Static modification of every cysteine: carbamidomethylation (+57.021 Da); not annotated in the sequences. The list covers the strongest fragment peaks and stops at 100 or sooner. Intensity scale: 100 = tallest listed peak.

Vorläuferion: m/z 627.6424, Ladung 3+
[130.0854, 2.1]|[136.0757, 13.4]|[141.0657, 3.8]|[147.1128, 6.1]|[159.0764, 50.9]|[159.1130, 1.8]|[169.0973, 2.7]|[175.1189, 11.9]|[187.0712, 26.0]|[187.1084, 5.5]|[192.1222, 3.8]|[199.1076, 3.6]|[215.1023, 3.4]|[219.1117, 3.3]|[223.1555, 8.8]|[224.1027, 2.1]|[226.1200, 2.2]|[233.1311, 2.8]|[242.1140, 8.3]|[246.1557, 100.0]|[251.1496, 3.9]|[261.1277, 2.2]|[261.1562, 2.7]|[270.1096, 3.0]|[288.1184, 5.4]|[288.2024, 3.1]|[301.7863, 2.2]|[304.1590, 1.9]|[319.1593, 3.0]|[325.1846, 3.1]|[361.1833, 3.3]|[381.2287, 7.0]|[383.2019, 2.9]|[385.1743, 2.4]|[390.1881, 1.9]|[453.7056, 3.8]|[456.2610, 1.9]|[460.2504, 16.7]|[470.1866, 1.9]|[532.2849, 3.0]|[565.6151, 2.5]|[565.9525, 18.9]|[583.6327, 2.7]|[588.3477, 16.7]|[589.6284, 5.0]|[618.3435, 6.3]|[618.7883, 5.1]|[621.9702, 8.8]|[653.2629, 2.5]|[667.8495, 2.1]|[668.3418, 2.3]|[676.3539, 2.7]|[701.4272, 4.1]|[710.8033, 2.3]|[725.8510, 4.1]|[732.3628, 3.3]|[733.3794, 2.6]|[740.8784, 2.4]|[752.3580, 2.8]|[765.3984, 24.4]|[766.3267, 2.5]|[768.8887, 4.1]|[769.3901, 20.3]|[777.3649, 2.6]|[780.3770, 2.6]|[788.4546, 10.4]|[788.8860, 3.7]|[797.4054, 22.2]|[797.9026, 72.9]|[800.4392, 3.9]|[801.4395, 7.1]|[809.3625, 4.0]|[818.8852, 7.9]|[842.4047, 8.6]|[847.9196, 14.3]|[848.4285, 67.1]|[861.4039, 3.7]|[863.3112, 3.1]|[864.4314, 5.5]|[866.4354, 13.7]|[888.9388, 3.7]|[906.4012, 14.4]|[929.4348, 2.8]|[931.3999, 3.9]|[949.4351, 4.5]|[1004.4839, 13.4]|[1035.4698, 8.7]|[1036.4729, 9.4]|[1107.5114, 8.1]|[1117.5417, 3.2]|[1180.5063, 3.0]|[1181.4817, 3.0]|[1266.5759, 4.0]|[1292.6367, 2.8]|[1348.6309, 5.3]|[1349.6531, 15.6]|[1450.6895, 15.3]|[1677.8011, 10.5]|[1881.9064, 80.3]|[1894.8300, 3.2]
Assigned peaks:
y1	175.1189
y2	246.1557
y3	361.1833
y4	460.2504
y5	588.3477
y6	701.4272
y7	788.4546
y10(2+)	618.3435
y13(2+)	768.8887
y14(2+)	797.4054
y15(2+)	847.9196
y15(3+)	565.6151
b2	187.0712
b3	288.1184
y14-NH3(2+)	788.8860
y15-NH3	1677.8011
b3-H2O	270.1096
b14-NH3(2+)	752.3580
a2	159.0764
prec-NH3(3+)	621.9702
imm. Y	136.0757
Matches: {"DATGGEDRQYSLKVDAR": "99%"}
PTMs: none; Chemical formula: C77H125N25O30; Mass error: +1.6 ppm; Share of listed intensity explained: 35%; Backbone bonds with an ion: 11 of 16; Protein match: APP protein (app, Q50JB7); Protein positions: 99-115; Order taken from the database: D1-A2, G5-D7, R8-Y10

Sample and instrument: The sample was prepared from Sordaria macrospora. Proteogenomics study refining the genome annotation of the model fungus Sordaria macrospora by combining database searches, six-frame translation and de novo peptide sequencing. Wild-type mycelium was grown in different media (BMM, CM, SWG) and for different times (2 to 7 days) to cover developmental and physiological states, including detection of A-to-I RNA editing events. Recorded for this sample: strain: R19027 (wild type); genotype: wild type; genome: PRJNA391581; material: mycelium; time: 7 days; medium: BMM liquid medium; method: trypsin digestion, pH 8. The proteins underwent trypsin digestion.